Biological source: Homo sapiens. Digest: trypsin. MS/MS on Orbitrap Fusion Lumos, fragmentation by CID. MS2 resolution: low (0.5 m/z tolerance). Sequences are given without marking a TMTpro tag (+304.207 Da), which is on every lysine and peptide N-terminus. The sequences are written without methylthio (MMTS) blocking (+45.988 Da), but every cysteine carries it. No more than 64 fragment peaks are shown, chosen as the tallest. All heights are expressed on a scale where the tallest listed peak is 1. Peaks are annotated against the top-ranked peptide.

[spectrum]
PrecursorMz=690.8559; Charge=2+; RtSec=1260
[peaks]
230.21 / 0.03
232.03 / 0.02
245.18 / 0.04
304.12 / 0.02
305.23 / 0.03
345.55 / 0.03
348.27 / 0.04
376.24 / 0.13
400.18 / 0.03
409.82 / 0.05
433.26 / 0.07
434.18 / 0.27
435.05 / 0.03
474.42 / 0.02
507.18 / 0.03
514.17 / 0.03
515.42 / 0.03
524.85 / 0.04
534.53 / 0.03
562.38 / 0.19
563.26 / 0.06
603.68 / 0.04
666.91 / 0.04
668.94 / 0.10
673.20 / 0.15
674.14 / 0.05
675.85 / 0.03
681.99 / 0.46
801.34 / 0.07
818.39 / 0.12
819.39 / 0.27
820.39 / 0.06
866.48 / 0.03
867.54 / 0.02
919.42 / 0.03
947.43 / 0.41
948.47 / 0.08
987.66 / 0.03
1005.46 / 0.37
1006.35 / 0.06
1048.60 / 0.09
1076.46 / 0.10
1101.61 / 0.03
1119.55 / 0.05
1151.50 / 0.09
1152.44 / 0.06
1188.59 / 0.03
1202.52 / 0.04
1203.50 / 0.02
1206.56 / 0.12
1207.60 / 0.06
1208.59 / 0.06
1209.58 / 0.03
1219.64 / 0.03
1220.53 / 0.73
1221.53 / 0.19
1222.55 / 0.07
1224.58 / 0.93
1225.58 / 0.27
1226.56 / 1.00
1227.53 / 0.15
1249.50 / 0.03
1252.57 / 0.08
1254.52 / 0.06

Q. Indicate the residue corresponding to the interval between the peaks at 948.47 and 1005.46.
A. The step is 56.99; glycine (G) has residue mass 57.02 and matches it.

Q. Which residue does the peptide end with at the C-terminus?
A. R, that is, arginine.

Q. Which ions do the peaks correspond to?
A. y4 (434.18) | y7 +QQE (819.39) | y8 +E (948.47) | y9 +G (1005.46) | b1 +A (376.24) | b2 +G (433.26) | b3 +E (562.38) | b5 +QQ (818.39) | b6 +E (947.43) | b7 +T (1048.60) | b8 +A (1119.55) | b9 +S (1206.56) | y2-17 (245.18) | b8-18 (1101.61) | b9-18 (1188.59) | a1 (348.27) | b4-17 or y6-18 (673.20) | precursor-18^2+ (681.99) | y4 isotope (435.05) | y7 isotope (820.39) | y9 isotope (1006.35) | b9 isotope (1207.60)

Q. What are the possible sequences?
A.
  AGEQQETASR (very high)